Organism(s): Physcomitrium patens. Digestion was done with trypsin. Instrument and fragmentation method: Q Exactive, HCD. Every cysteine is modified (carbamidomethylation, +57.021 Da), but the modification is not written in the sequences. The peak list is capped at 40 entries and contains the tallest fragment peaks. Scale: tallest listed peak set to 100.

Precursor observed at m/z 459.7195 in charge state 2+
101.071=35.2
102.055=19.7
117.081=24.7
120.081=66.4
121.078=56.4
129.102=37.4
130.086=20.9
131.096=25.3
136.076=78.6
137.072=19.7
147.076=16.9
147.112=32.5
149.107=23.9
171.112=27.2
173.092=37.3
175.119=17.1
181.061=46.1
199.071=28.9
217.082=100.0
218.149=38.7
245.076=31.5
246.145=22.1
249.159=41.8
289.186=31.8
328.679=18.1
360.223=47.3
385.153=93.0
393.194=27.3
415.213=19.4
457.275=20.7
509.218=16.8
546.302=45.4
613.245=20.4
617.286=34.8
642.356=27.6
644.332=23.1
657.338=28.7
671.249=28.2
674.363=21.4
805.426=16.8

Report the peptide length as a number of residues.
The peptide is 8 residues long.

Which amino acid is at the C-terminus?
K, that is, lysine.

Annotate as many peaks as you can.
147.112 -> y1 +K | 218.149 -> y2 +A | 289.186 -> y3 +A | 360.223 -> y4 +A | 546.302 -> y5 +W | 674.363 -> y6 +Q | 245.076 -> b2 +DE | 129.102 -> y1-H2O | 130.086 -> y1-NH3 | 657.338 -> y6-NH3 | 217.082 -> a2 | 101.071 -> immonium Q | 102.055 -> immonium E

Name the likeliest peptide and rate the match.
DEQWAAAK (very high)

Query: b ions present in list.
b2.

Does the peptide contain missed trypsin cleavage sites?
Missed sites: 0.